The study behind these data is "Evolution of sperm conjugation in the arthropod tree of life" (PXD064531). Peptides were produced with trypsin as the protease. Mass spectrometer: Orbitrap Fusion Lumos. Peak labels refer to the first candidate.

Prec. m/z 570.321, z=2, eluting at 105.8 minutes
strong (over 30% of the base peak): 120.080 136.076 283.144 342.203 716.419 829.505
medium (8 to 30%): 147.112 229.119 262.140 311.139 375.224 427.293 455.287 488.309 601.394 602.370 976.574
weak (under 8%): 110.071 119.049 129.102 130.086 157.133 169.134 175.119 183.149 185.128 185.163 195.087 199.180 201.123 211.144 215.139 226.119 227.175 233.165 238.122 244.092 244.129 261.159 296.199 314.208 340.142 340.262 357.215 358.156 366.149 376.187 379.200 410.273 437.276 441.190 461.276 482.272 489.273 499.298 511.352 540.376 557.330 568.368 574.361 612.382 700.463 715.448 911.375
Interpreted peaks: 136.076 = imm(Y) | 283.144 = a(2) | 829.505 = y(7) | 342.203 = LDL internal | 120.080 = imm(F) | 716.419 = y(6) | 976.574 = y(8) | 455.287 = LDLL internal | 375.224 = y(3) | 262.140 = y(2) | 311.139 = b(2) | 601.394 = y(5) | 229.119 = LD internal | 488.309 = y(4) | 147.112 = y(1) | 376.187 = FLD internal | 489.273 = FLDL internal | 227.175 = LL internal | 129.102 = y(1)-H2O | 201.123 = LD-CO internal | 233.165 = FL-CO internal | 199.180 = LL-CO internal | 130.086 = y(1)-NH3 | 244.129 = y(2)-H2O | 340.262 = LLI internal | 261.159 = FL internal | 357.215 = y(3)-H2O
Suggested sequence: YFLDLLIDK (almost certain)
Backbone bonds with an ion: 8 of 8 | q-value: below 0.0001 | Protein: Uncharacterized protein (g.22145, A0A1B6GCI3) | Residues: 2642-2650 | Stretches of unproven order: none